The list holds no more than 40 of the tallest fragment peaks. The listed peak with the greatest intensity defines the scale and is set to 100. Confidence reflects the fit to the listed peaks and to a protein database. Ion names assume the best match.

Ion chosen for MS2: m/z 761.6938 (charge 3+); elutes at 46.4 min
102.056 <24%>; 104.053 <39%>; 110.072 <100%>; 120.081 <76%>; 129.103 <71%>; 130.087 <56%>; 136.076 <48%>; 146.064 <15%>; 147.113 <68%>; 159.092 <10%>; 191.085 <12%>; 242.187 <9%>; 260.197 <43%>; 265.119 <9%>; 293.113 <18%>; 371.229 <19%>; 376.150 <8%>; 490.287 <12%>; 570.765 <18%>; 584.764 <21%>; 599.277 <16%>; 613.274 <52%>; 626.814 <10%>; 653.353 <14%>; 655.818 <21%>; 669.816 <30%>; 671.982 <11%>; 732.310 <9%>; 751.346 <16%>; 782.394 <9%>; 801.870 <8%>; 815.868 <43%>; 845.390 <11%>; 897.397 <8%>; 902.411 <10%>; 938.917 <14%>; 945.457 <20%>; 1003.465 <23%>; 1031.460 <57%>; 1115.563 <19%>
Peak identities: imm(E) 102.056; imm(M) 104.053; imm(H) 110.072; y1-H2O+ 129.103; y1-NH3+ 130.087; imm(Y) 136.076; y1+ 147.113; a2+ 191.085; y2-H2O+ 242.187; y2+ 260.197; int YT 265.119; int YE 293.113; y3-H2O+ 371.229; y4+ 490.287; b11++ 584.764; b12++ 613.274; y10++ 626.814; y5+ 653.353; b13++ 669.816; b7+ 732.310; b14++ 751.346; y6+ 782.394; b15++ 815.868; b8+ 845.390; b16++ 897.397; b9+ 902.411; b17-H2O++ 938.917; y7+ 945.457; a10+ 1003.465; b10+ 1031.460; y9+ 1115.563
Matches:
- MSGNGRELGEHGLYEYTELK [0.99]
Modifications: none
Molecular formula: C98H151N27O34S
Error: -1.8 ppm
Intensity explained: 83%
Cleavages seen: 12 of 19
Observed mass: 2282.060 Da
Stretches of unproven order: M1-E7, T17-E18

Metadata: Species sampled: Mus musculus. Recorded for this sample: fraction: SAX fraction pH 3. For digestion, trypsin was used. The data were collected using HCD fragmentation.